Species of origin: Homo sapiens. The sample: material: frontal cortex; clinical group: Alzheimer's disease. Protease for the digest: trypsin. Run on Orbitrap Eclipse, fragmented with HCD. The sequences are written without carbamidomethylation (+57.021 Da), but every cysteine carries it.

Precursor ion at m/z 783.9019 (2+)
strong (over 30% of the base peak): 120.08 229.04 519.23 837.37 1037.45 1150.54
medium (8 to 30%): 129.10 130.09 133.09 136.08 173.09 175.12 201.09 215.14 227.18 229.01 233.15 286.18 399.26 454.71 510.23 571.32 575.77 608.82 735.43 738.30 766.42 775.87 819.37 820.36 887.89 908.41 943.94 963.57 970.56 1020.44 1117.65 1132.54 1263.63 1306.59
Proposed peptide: QVHDEEVAELLATL - 99%
Molecular formula: C68H111N17O25; Calculated mass: 1565.7937 Da; Backbone bonds with an ion: 7 of 13; Species: Homo sapiens; Neutral mass: 1565.789 Da
Annotation: 233.15 is y2; 738.30 is b6; 837.37 is b7; 908.41 is b8; 454.71 is b8²⁺; 1037.45 is b9; 519.23 is b9²⁺; 1150.54 is b10; 575.77 is b10²⁺; 1263.63 is b11; 215.14 is y2-H2O; 286.18 is y3-H2O; 399.26 is y4-H2O; 819.37 is b7-H2O; 820.36 is b7-NH3; 1020.44 is b9-NH3; 510.23 is b9-H2O²⁺; 1132.54 is b10-H2O; 173.09 is internal AT; 201.09 is internal AE; 227.18 is internal LL